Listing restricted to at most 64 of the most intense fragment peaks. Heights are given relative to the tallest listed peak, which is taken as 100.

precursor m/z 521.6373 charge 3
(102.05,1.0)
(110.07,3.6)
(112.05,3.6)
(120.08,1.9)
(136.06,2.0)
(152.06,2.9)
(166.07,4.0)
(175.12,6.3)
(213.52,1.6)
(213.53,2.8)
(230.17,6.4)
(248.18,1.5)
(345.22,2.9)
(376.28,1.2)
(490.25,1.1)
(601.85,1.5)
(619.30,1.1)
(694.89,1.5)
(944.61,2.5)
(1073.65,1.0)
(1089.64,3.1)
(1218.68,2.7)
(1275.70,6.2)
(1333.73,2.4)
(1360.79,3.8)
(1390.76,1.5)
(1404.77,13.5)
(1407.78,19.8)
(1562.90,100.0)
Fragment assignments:
m/z 175.12: y1 +R
m/z 345.22: y3 +GL
m/z 944.61: y6 +LK[TMT6plex]E
m/z 1073.65: y7 +E
m/z 601.85: y8^2 +E
m/z 490.25: b2 +[TMT6plex]-ME
m/z 619.30: b3 +E
m/z 1089.64: b5 +LK[TMT6plex]
m/z 1218.68: b6 +E
m/z 1275.70: b7 +G
m/z 1562.90: precursor
m/z 102.05: imm(E)
m/z 230.17: cleaved tag
Possible sequences:
* [TMT6plex]-MEELK[TMT6plex]EGLR 90%
Elemental formula: C62[13C]8H121N15[15N]2O20S
Calculated monoisotopic mass: 1561.8904 Da
Mass error: -0.2 ppm
Bonds covered: 7 of 8
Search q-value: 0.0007
Taxon: Homo sapiens

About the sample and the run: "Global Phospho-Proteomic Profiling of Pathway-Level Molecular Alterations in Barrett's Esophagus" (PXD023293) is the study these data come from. The sample is from Homo sapiens. The proteins underwent trypsin digestion. Acquisition instrument: Q Exactive HF-X. Fragments with a clear isotope pattern were recalculated as singly charged ions.